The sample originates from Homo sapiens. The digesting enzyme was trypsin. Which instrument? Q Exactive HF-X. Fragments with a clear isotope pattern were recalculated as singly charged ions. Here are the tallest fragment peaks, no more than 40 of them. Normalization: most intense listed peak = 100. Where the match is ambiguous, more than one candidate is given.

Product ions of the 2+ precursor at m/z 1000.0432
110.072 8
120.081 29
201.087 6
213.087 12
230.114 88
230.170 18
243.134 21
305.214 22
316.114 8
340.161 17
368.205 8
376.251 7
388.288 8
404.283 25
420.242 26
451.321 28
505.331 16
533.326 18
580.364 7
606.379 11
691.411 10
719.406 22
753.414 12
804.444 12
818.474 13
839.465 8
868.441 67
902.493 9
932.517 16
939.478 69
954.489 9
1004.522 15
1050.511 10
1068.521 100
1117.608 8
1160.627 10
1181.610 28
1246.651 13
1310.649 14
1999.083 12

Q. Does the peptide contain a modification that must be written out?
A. Yes. To report: a TMTpro tag on the N-terminus and a TMTpro tag on K11.

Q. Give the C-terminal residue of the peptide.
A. K = lysine.

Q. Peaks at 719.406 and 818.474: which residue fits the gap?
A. Measured gap 99.068 versus residue mass 99.068: a match to valine (V).

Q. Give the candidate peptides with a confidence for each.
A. [TMTpro]-DLWVNIDQMEK[TMTpro]
Posterior probability: 0.99

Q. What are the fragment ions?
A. 451.321 y1, 580.364 y2, 839.465 y4, 954.489 y5, 1181.610 y7, 420.242 b1, 533.326 b2, 719.406 b3, 818.474 b4, 932.517 b5, 1160.627 b7, 505.331 a2, 691.411 a3, 1999.083 prec, 305.214 intact tag

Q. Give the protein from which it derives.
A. Plexin domain-containing protein 2 (PLXDC2, Q6UX71), residues 130 to 140.

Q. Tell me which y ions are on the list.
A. y1, y2, y4, y5 and y7.

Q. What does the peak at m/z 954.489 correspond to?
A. The annotation at m/z 954.489 is y5, which stands for the last 5 residues (DQMEK), charge 1+.

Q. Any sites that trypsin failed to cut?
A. Zero missed sites.